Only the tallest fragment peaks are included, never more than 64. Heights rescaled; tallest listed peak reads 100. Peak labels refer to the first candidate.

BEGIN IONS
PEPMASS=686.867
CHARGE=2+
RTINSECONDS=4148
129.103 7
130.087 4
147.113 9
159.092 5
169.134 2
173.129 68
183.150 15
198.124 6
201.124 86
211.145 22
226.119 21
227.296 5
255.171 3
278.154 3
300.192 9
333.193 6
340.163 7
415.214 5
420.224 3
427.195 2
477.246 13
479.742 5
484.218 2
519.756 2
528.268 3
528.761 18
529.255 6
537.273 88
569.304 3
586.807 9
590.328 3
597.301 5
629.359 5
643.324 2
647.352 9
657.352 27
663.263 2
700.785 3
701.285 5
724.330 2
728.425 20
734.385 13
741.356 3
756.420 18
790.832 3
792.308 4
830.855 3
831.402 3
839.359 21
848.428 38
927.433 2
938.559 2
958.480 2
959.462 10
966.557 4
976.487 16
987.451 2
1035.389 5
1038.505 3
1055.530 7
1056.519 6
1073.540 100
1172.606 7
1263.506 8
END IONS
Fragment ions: 147.113 y1, 333.193 y2, 420.224 y3, 477.246 y4, 590.328 y5, 647.352 y6, 734.385 y7, 848.428 y8, 976.487 y9, 1073.540 y10, 537.273 y10 2+, 1172.606 y11, 586.807 y11 2+, 201.124 b2, 300.192 b3, 129.103 y1-H2O, 130.087 y1-NH3, 831.402 y8-NH3, 958.480 y9-H2O, 959.462 y9-NH3, 479.742 y9-H2O 2+, 1055.530 y10-H2O, 1056.519 y10-NH3, 528.268 y10-H2O 2+, 528.761 y10-NH3 2+, 173.129 a2, 198.124 PQ-CO internal, 226.119 PQ internal, 340.163 PQN internal, 427.195 PQNS internal, 484.218 PQNSG internal, 597.301 PQNSGI internal, 159.092 imm. W
Proposed peptides:
1. SIVPQNSGIGSWK (almost certain, 99%)
Modifications: none | Formula: C61H97N17O19 | Calculated monoisotopic mass: 1371.7147 Da | Explained intensity: 73% | Order not fixed by the main ion series: S1-I2

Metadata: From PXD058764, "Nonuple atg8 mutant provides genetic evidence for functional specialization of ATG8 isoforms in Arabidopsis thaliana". Material from Arabidopsis thaliana was analysed. The sample: strain: Col-0; material: seedlings, 7-day-old; extract: streptavidin pull-down of biotinylated proteins, on-bead trypsin digest. The peptides come from proteins digested with trypsin. Spectra from Orbitrap Exploris 480, fragmentation method HCD.